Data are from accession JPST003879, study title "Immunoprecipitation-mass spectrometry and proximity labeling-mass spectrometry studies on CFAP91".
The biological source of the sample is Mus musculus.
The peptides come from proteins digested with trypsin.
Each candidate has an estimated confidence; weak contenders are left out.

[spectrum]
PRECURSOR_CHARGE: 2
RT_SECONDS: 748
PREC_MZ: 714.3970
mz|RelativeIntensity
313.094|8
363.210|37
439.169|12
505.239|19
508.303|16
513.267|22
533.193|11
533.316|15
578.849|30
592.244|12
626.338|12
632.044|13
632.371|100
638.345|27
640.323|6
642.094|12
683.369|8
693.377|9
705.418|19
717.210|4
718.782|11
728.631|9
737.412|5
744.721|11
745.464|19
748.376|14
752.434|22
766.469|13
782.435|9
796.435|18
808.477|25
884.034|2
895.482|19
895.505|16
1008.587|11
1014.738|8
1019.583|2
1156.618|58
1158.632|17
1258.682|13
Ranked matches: {"VLGPGSDGIVVTWK": "probable"}
PTMs: none
Backbone bonds with an ion: 4 of 13
Taxon: Mus musculus
Peaks accounted for: y5 at 632.371; b10 at 895.482; y6 at 745.464; b9 at 796.435; y11 at 1158.632; y4 at 533.316